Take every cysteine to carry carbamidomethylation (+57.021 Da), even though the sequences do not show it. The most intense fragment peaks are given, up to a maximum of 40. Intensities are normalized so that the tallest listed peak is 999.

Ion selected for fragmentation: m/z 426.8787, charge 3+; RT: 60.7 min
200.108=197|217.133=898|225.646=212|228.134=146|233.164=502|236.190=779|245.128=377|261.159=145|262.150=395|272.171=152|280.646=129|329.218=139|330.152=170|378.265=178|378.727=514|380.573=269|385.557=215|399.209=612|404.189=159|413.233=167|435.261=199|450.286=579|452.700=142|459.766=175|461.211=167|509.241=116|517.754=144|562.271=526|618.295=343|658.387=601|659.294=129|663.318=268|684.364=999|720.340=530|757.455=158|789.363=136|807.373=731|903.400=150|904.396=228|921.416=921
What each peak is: 921.416 (y8) | 217.133 (a2) | 807.373 (y7) | 399.209 (y3) | 720.340 (y6) | 562.271 (y4) | 233.164 (int FL-28) | 262.150 (y2) | 245.128 (b2) | 663.318 (y5) | 904.396 (y8-17) | 200.108 (y3(2+)) | 461.211 (y8(2+)) | 404.189 (y7(2+)) | 903.400 (y8-18) | 228.134 (int LN) | 261.159 (int FL) | 517.754 (y9(2+)) | 452.700 (y8-17(2+)) | 789.363 (y7-18) | 509.241 (b9(2+))
ID: PFLNSGTYHSR
ID confidence: almost certain, 99%
Other possibilities: none in contention
Modified residues: none
Formula: C57H83N17O17
Error: -0.8 ppm
Measured neutral mass: 1277.614 Da
Order taken from the database: P1-F2, S10-R11

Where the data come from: Taxonomy: Homo sapiens. The sample: strain: BT-474; material: cultured breast cancer cells; extract: phosphopeptide enrichment; fraction: 4. MS2 fragmentation method: HCD.